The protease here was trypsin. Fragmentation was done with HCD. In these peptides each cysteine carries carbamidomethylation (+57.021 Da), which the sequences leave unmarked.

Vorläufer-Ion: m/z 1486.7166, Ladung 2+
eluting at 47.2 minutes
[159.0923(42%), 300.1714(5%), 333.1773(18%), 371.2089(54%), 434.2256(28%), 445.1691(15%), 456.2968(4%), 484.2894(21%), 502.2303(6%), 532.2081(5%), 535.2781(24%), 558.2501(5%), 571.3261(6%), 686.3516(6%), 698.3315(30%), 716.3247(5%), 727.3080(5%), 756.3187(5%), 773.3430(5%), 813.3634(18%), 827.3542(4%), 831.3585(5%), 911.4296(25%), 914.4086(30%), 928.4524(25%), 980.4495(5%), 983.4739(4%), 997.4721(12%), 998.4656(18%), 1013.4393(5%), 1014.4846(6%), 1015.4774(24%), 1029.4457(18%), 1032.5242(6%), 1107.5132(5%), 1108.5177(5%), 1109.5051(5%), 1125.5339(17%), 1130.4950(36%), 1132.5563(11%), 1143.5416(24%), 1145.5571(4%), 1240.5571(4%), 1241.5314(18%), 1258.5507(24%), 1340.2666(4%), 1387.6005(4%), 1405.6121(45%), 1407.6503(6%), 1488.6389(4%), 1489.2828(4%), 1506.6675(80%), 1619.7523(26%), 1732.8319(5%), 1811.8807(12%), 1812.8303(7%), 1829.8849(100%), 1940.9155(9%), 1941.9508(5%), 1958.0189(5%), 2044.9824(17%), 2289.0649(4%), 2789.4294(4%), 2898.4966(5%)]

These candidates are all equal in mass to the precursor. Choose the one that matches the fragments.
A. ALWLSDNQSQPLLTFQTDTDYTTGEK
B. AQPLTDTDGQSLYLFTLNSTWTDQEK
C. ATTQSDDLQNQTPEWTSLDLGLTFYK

Candidate A: ALWLSDNQSQPLLTFQTDTDYTTGEK. b and y ions matched to peaks: 22 for A, 0 for B and 0 for C.

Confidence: 99%
Matched peaks:
y16+: 1829.88
y13+: 1506.67
b3+: 371.21
y12+: 1405.61
immonium W: 159.09
y10+: 1130.50
y6+: 698.33
y8+: 914.41
y4+: 434.23
y14+: 1619.75
b8-NH3+: 911.43
b8+: 928.45
b9+: 1015.48
y5+: 535.28
b10+: 1143.54
y11+: 1258.55
b4+: 484.29
y3+: 333.18
y9+: 1029.45
y7+: 813.36
y11-NH3+: 1241.53
b9-NH3+: 998.47
y18+: 2044.98
b10-H2O+: 1125.53
internal-SDNQ: 445.17
y16-H2O+: 1811.88
b9-H2O+: 997.47
y17-NH3+: 1940.92
y16-NH3+: 1812.83
y18-NH3++: 1014.48
internal-WLSD: 502.23
b6+: 686.35
b5+: 571.33
internal-LW: 300.17
y15+: 1732.83
y13-H2O+: 1488.64
y11-H2O+: 1240.56
a4+: 456.30
y12-H2O+: 1387.60